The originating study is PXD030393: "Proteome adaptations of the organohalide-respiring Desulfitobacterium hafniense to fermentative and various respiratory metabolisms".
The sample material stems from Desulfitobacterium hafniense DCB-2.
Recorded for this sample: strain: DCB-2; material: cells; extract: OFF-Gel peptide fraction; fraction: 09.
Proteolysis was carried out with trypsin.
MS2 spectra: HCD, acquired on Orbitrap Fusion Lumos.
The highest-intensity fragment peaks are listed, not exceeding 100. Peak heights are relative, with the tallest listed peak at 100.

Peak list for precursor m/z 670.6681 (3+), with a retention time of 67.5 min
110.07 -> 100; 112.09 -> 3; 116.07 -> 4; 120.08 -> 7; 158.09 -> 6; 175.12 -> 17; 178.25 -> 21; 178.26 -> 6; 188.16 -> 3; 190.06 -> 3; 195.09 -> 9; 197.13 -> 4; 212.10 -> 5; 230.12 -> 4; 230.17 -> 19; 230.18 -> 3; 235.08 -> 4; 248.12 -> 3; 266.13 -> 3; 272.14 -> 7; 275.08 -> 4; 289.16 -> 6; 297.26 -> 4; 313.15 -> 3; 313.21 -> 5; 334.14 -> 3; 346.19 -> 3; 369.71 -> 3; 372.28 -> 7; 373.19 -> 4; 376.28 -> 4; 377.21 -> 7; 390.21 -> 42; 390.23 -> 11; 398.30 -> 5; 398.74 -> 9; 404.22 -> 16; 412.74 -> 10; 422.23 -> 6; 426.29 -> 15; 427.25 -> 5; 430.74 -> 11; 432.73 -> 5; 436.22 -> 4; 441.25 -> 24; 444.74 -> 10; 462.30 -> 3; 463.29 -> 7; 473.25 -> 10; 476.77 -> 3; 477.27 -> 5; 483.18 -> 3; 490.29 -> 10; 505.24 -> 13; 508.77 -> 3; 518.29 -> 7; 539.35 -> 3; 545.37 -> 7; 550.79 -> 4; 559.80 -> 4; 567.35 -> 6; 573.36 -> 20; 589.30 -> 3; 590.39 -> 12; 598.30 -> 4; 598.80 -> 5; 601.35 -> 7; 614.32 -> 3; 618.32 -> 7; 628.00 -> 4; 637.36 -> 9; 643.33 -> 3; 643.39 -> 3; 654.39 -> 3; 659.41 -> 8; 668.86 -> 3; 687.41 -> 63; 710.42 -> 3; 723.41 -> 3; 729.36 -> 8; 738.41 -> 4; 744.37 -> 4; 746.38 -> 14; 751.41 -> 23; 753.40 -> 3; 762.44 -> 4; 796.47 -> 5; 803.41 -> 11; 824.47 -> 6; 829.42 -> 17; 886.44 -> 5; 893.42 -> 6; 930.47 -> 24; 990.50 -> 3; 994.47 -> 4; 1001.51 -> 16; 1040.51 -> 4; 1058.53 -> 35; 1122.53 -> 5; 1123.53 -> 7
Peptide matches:
1) [TMT6plex]-M[Oxidation]LFNHGATM[Oxidation]QLDTNR (confidence 99%)
Modifications: a TMT 6/10/11-plex tag on the N-terminus, oxidation on M1 and oxidation on M9
Elemental formula: C81[13C]4H137N24[15N]O27S2
Species: Desulfitobacterium hafniense
Precursor neutral mass: 2008.982 Da
Residues the ladder does not order: none
Matched peaks: 175.12 -> y1 +R, 289.16 -> y2 +N, 390.21 -> y3 +T, 505.24 -> y4 +D, 618.32 -> y5 +L, 746.38 -> y6 +Q, 893.42 -> y7 +M[Oxidation], 994.47 -> y8 +T, 1122.53 -> y10 +GA, 377.21 -> b1 +[TMT6plex]-M[Oxidation], 490.29 -> b2 +L, 637.36 -> b3 +F, 751.41 -> b4 +N, 444.74 -> b5++ +H, 473.25 -> b6++ +G, 508.77 -> b7++ +A, 158.09 -> y1-NH3, 272.14 -> y2-NH3, 373.19 -> y3-NH3, 729.36 -> y6-NH3, 829.42 -> y7-CH4SO, 930.47 -> y8-CH4SO, 1001.51 -> y9-CH4SO, 1058.53 -> y10-CH4SO, 426.29 -> b2-CH4SO, 573.36 -> b3-CH4SO, 687.41 -> b4-CH4SO, 824.47 -> b5-CH4SO, 436.22 -> b5-NH3++, 462.30 -> a2, 723.41 -> a4, 212.10 -> GAT-H2O internal, 230.12 -> GAT internal, 266.13 -> HGA internal, 110.07 -> Imm-H, 112.09 -> Imm-R-NH3, 120.08 -> Imm-F, 230.17 -> cleaved tag, 1123.53 -> y10 iso1